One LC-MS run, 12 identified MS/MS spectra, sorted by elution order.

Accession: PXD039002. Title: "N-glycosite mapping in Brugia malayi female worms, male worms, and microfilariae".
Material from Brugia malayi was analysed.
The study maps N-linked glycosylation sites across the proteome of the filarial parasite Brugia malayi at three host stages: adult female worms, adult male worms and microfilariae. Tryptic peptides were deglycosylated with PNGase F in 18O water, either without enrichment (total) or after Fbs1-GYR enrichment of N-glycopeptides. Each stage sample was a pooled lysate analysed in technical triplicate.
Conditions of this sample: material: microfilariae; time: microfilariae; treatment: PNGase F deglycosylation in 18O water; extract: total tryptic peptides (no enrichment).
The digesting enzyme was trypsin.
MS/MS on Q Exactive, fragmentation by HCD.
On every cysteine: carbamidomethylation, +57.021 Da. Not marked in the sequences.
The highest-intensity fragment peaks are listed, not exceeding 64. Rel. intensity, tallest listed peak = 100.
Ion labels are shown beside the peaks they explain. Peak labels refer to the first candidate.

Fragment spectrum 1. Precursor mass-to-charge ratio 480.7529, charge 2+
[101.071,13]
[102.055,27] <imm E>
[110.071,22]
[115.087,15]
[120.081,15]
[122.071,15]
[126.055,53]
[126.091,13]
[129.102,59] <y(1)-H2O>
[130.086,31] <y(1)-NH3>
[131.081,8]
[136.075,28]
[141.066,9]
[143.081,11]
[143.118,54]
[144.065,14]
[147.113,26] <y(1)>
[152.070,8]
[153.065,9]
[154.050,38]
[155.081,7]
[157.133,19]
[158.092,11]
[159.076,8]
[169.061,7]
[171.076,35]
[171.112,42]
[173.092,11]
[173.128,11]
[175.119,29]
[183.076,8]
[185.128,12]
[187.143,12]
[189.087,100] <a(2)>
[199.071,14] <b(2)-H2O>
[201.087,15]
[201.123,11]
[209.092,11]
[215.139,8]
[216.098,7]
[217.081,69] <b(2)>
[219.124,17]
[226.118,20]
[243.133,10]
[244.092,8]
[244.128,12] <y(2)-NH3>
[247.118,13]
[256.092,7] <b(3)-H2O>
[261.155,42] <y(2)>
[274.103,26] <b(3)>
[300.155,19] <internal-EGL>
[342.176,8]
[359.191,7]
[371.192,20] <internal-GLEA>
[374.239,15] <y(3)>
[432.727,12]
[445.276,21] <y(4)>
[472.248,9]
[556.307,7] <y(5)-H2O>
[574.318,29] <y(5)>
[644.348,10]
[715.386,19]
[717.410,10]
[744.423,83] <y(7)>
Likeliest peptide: SEGLEAINK
Probability: 99%
Modified residues: none
Backbone bonds with an ion: 7 of 8
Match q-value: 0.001
Taxon: Brugia malayi

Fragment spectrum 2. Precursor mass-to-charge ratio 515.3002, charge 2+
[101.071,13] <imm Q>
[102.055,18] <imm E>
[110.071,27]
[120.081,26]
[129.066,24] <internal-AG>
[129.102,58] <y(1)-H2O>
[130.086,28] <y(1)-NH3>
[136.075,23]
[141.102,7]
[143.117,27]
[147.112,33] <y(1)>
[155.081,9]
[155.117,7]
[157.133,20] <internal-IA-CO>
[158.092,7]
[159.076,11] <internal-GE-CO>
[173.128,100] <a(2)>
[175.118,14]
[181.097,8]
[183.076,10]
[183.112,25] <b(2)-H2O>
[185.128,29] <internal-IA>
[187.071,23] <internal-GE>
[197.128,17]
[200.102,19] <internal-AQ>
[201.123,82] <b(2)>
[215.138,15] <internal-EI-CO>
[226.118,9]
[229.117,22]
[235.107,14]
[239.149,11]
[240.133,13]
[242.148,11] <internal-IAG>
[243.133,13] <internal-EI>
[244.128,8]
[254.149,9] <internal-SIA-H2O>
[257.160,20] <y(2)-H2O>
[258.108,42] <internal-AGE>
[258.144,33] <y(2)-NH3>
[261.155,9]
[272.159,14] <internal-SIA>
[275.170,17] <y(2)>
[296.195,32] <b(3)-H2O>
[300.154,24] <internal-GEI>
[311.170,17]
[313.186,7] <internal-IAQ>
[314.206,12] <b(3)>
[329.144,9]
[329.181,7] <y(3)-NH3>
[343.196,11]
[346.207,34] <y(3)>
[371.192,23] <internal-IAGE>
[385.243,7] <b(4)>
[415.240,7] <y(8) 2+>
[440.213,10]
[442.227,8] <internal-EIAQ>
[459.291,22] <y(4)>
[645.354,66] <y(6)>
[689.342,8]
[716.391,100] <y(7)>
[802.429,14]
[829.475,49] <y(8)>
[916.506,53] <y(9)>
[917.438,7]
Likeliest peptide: ISIAGEIAQK
Probability: 99%
Modified residues: none
Backbone bonds with an ion: 8 of 9
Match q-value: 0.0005

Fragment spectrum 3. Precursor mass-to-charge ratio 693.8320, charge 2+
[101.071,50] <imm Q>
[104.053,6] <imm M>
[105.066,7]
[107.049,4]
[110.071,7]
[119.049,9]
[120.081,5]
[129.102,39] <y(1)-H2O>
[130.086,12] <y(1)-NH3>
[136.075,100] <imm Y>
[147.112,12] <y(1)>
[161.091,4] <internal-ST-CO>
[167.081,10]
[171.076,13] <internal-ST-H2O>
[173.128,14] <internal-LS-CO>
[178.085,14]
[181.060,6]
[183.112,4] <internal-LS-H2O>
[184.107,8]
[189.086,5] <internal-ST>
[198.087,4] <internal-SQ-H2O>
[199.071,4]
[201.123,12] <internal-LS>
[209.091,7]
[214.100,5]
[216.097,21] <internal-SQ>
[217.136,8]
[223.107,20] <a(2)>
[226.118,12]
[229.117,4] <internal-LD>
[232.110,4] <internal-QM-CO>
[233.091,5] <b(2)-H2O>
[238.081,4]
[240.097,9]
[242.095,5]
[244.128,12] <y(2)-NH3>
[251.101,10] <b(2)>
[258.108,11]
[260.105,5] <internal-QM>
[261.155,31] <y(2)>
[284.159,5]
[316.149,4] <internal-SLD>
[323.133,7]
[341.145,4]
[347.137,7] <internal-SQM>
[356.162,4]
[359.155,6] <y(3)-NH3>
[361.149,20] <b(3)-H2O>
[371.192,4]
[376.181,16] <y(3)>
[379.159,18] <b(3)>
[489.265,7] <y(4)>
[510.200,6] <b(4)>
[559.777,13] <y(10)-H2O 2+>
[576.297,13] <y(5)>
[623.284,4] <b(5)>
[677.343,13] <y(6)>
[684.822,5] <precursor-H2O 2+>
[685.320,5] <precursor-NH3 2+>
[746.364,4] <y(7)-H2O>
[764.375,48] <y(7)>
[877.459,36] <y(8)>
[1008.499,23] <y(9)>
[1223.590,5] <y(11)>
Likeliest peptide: YSQMLSTSLDNK
Probability: 99%
Modified residues: none
Backbone bonds with an ion: 11 of 11
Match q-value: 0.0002
Taxon: Brugia malayi

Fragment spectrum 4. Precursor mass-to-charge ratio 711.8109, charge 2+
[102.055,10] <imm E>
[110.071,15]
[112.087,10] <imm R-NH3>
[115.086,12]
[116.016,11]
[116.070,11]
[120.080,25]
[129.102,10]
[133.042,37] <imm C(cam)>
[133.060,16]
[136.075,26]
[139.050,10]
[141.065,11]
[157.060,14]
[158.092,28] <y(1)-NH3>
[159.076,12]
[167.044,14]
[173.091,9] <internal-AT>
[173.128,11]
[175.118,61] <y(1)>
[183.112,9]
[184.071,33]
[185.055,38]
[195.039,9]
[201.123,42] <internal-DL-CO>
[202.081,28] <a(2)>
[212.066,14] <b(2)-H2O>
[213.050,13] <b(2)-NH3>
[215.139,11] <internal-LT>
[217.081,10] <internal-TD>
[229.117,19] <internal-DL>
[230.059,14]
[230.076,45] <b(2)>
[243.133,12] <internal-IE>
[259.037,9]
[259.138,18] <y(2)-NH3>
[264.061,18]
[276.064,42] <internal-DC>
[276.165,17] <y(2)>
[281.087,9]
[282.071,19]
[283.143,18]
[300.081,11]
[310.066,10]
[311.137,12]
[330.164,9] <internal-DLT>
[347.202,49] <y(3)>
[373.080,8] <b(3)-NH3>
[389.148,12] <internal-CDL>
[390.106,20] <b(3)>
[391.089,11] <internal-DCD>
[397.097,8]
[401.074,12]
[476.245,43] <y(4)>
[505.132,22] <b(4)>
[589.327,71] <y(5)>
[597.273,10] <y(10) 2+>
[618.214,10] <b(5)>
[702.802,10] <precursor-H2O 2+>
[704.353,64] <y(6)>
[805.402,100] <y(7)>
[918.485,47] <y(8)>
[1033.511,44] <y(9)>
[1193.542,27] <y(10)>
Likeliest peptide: NDCDLTDIEATR
Probability: 99%
Modified residues: only the fixed ones
Backbone bonds with an ion: 10 of 11
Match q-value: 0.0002
Taxon: Brugia malayi

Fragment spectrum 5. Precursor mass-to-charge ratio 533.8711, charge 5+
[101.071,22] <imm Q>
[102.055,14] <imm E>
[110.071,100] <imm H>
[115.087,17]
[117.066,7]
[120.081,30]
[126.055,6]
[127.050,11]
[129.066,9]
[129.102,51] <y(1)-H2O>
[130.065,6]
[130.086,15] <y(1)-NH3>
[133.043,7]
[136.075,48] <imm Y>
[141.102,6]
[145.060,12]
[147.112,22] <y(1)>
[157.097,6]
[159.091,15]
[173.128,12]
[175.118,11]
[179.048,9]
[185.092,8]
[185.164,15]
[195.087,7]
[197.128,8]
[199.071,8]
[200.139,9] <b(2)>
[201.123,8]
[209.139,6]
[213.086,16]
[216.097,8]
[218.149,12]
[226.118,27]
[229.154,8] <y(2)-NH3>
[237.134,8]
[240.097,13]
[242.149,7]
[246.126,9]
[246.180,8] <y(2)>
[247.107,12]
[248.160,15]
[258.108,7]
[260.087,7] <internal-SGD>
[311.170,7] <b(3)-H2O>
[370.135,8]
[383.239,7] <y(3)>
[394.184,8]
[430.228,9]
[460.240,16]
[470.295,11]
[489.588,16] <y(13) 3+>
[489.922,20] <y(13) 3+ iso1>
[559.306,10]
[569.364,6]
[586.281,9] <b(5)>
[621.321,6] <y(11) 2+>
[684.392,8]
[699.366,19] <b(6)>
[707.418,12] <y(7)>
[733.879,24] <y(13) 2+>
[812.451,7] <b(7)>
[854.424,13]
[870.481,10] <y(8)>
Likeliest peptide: AKEQELLQSGDPQYAHYGGPLHVK
Probability: 90%
Modified residues: none
Backbone bonds with an ion: 11 of 23
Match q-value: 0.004

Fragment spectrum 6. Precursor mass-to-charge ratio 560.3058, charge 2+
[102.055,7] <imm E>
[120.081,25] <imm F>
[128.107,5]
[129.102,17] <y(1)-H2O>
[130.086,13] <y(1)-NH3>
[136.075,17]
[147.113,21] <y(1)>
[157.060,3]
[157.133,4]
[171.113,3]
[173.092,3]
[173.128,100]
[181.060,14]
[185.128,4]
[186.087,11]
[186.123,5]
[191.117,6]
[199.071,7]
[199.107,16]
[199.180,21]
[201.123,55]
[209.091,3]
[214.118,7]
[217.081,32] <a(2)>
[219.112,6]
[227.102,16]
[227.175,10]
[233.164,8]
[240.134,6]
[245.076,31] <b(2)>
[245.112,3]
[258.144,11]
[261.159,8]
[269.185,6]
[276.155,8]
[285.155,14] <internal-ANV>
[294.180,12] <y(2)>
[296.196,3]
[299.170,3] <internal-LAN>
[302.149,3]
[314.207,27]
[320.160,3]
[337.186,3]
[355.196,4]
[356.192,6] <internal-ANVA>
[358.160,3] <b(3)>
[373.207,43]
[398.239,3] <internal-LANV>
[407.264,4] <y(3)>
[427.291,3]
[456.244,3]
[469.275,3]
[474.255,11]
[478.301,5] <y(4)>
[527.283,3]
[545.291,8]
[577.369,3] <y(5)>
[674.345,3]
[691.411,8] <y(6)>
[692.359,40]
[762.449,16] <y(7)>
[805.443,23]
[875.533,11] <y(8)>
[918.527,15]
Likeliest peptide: DELANVAIFK
Probability: 99%
Modified residues: none
Backbone bonds with an ion: 8 of 9
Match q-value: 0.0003
Taxon: Brugia malayi
Likely interfering peptide: SLLIFATPEK (2+, m/z 559.83): 201.123 -> b(2); 276.155 -> y(2); 314.207 -> b(3); 373.207 -> y(3); 427.291 -> b(4); 474.255 -> y(4); 545.291 -> y(5); 692.359 -> y(6); 805.443 -> y(7); 918.527 -> y(8)

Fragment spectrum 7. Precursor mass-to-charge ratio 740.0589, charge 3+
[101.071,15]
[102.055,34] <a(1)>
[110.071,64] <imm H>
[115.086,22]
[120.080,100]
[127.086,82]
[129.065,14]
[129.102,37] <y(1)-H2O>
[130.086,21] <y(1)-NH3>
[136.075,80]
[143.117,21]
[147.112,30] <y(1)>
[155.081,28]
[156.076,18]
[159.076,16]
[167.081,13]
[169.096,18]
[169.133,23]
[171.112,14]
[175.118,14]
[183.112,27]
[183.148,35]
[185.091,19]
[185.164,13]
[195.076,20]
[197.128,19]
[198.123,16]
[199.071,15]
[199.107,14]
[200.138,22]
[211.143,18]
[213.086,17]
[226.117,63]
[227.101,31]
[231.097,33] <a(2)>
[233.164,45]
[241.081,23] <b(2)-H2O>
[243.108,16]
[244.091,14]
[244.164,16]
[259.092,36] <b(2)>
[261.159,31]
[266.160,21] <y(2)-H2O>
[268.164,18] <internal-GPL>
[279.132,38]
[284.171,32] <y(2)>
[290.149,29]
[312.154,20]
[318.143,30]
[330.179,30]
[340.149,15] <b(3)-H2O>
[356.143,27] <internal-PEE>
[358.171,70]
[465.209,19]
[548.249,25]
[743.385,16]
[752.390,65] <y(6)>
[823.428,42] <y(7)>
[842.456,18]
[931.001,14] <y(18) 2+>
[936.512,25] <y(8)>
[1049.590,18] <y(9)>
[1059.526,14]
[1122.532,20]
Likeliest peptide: EEVGPLASTDAVLLAPEEIHK
Probability: 90%
Modified residues: none
Backbone bonds with an ion: 8 of 20
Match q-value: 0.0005
Taxon: Brugia malayi

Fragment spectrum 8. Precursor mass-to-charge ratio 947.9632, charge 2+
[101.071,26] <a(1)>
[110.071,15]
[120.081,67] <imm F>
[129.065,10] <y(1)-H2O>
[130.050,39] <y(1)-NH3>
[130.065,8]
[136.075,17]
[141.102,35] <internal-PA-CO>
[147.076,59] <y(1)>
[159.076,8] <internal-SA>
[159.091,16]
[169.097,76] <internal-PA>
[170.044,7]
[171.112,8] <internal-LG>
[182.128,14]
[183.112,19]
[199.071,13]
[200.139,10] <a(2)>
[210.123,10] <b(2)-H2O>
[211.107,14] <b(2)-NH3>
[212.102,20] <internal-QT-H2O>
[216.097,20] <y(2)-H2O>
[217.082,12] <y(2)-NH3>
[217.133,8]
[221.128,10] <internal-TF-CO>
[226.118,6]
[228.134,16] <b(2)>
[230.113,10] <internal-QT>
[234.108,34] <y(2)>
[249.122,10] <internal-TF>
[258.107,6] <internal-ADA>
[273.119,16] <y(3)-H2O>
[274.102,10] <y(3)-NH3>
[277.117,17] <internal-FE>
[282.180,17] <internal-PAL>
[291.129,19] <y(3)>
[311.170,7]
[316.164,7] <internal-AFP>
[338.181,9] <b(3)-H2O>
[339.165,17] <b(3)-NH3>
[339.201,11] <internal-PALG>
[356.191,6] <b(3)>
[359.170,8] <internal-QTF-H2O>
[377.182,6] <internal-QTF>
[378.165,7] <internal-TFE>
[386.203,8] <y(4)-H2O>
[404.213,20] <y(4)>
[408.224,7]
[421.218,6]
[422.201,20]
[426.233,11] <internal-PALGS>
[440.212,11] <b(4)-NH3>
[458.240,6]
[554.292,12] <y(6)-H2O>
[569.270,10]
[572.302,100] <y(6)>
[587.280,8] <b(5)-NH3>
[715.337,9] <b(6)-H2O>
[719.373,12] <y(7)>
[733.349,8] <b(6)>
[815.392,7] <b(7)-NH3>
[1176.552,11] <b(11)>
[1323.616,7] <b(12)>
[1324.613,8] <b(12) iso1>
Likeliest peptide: QVQTFEVSADAFPALGSQ
Probability: 99%
Modified residues: none
Backbone bonds with an ion: 9 of 17
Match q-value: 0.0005
Taxon: Brugia malayi

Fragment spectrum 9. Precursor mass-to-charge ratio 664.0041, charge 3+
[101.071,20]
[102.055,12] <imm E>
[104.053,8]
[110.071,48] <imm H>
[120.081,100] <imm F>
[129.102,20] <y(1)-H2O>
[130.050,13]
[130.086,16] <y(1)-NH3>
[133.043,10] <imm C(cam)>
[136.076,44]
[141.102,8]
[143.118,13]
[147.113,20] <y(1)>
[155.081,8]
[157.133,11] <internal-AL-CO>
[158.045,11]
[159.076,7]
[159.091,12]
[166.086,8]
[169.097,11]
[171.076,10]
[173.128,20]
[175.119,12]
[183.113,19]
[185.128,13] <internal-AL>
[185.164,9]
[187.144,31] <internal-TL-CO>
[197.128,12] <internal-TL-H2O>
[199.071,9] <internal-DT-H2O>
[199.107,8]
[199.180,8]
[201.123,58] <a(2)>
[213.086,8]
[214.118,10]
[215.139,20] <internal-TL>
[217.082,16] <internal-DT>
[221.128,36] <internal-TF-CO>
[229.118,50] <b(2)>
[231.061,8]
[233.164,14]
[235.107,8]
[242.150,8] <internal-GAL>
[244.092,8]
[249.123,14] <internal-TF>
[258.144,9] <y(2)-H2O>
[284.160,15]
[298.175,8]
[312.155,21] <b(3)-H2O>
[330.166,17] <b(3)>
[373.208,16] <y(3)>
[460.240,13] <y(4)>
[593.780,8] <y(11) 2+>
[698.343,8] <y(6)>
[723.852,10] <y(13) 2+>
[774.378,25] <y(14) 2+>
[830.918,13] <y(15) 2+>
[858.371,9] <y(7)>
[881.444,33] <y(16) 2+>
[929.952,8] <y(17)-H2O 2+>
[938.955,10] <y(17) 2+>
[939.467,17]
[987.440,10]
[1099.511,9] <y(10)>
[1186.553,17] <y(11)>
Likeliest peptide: IDTLTFLSGALCTHSPEK
Probability: 99%
Modified residues: only the fixed ones
Backbone bonds with an ion: 12 of 17
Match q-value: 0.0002

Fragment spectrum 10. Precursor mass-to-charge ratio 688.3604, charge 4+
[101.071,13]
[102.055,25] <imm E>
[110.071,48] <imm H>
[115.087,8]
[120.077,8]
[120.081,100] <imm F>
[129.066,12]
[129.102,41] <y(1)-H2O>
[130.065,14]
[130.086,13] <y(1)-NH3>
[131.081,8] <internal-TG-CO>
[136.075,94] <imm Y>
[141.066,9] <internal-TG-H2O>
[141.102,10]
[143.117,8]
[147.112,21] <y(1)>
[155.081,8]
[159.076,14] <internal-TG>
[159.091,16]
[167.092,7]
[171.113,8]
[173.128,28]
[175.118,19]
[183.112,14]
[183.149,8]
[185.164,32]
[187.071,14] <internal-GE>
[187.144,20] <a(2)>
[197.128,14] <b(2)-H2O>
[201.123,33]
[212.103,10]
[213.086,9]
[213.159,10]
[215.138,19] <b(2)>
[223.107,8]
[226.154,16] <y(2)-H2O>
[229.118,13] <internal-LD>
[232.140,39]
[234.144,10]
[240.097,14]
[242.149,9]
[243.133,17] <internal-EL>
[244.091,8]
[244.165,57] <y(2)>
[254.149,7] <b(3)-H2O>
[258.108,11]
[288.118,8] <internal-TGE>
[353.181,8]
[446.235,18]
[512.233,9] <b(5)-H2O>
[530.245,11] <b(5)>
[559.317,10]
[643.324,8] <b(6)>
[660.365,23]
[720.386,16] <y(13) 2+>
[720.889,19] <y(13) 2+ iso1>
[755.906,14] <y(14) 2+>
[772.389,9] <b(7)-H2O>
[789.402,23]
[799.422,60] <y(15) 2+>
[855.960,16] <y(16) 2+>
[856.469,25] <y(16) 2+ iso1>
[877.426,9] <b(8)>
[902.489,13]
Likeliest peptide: LTGEELFSYISALDSSHEITVTIPK
Probability: 90%
Modified residues: none
Backbone bonds with an ion: 10 of 24
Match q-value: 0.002
Taxon: Brugia malayi
Likely interfering peptide: VTTSTADILEQLETIVDGR (3+, m/z 687.70): 175.118 -> y(1); 201.123 -> b(2); 232.140 -> y(2); 446.235 -> y(4); 559.317 -> y(5); 660.365 -> y(6); 789.402 -> y(7); 902.489 -> y(8)

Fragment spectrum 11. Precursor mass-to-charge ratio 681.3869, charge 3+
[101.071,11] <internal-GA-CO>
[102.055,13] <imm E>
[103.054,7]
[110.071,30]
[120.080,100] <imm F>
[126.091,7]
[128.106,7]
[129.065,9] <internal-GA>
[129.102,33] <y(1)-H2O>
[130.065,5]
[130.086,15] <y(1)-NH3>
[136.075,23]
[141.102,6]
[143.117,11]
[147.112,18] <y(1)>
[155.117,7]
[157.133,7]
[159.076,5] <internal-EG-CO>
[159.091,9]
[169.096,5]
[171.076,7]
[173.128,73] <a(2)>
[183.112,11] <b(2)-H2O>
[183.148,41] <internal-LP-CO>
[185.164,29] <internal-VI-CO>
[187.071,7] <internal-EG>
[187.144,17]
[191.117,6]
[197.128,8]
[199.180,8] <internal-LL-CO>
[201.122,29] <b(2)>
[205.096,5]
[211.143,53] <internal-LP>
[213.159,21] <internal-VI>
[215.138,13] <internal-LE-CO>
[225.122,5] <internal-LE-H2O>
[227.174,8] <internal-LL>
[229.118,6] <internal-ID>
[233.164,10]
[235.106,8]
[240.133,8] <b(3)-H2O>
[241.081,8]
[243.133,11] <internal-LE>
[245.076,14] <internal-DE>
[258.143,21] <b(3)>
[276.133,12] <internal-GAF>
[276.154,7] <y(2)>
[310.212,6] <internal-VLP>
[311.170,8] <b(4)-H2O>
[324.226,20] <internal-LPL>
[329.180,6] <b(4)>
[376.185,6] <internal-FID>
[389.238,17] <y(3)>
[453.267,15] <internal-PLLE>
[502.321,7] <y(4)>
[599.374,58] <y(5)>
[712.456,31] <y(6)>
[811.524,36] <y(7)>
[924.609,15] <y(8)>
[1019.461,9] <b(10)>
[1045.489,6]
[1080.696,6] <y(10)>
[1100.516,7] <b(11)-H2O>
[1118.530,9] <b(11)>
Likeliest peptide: SIGAFIDEEGVIVLPLLEK
Probability: 99%
Modified residues: none
Backbone bonds with an ion: 13 of 18
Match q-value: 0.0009

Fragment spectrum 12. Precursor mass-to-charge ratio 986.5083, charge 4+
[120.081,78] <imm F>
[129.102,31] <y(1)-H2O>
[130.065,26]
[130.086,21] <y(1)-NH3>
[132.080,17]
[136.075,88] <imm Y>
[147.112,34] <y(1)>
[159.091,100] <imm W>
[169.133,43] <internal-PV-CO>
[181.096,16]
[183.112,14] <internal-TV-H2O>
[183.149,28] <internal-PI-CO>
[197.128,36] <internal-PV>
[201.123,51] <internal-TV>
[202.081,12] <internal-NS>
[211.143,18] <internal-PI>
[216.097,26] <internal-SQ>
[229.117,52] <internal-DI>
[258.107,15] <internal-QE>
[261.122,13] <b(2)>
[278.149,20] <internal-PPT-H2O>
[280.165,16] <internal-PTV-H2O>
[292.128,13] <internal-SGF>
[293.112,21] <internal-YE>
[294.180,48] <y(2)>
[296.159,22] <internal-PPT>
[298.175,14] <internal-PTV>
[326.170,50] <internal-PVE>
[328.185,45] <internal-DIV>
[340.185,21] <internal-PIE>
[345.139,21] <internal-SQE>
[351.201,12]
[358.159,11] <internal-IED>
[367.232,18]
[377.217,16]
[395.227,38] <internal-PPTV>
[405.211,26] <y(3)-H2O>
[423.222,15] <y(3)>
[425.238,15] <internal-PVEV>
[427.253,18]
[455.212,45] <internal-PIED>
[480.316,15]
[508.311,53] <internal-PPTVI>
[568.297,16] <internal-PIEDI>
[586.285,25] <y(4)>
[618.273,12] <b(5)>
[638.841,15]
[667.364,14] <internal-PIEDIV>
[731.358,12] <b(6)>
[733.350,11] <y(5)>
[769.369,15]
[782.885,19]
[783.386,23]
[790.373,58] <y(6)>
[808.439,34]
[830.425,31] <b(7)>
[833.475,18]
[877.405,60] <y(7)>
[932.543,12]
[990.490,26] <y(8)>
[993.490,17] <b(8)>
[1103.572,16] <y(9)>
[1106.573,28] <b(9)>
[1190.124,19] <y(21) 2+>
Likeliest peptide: YPIEDIVYLWANSPPTVIPVEVSQELLSGFYEFK
Probability: 90%
Modified residues: none
Backbone bonds with an ion: 16 of 33
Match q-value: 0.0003
Taxon: Brugia malayi